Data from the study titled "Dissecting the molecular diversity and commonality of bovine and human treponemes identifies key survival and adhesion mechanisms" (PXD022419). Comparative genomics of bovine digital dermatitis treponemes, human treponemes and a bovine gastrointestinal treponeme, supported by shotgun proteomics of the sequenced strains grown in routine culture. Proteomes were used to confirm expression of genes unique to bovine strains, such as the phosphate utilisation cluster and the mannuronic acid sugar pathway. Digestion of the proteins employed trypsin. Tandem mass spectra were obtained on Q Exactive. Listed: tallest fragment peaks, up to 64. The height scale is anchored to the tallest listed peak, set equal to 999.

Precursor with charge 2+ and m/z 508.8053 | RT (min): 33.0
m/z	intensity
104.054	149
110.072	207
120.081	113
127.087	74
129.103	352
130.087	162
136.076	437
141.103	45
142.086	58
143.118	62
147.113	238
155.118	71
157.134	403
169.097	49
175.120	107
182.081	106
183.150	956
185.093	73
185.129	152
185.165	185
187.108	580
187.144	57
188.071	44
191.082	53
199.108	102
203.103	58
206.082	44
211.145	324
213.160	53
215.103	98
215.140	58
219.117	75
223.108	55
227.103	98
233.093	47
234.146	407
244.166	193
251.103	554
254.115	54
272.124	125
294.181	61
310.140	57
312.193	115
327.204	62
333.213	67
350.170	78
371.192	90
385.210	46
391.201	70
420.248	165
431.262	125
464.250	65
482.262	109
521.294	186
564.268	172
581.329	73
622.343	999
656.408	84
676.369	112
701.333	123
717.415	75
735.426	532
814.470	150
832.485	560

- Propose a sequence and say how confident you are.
  LAPLTTSVSK (99%)

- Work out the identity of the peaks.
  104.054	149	unknown
110.072	207	unknown
120.081	113	unknown
127.087	74	unknown
129.103	352	y1-H2O
130.087	162	y1-NH3
136.076	437	unknown
141.103	45	unknown
142.086	58	unknown
143.118	62	unknown
147.113	238	y1
155.118	71	unknown
157.134	403	a2
169.097	49	unknown
175.120	107	unknown
182.081	106	unknown
183.150	956	unknown
185.093	73	unknown
185.129	152	b2
185.165	185	unknown
187.108	580	unknown
187.144	57	unknown
188.071	44	unknown
191.082	53	unknown
199.108	102	unknown
203.103	58	unknown
206.082	44	unknown
211.145	324	unknown
213.160	53	unknown
215.103	98	unknown
215.140	58	unknown
219.117	75	unknown
223.108	55	unknown
227.103	98	unknown
233.093	47	unknown
234.146	407	y2
244.166	193	unknown
251.103	554	unknown
254.115	54	unknown
272.124	125	unknown
294.181	61	internal PLT-H2O
310.140	57	unknown
312.193	115	internal PLT
327.204	62	unknown
333.213	67	y3
350.170	78	unknown
371.192	90	unknown
385.210	46	unknown
391.201	70	unknown
420.248	165	y4
431.262	125	unknown
464.250	65	unknown
482.262	109	unknown
521.294	186	y5
564.268	172	unknown
581.329	73	unknown
622.343	999	y6
656.408	84	unknown
676.369	112	unknown
701.333	123	unknown
717.415	75	y7-H2O
735.426	532	y7
814.470	150	y8-H2O
832.485	560	y8

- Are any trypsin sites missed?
  The peptide contains none.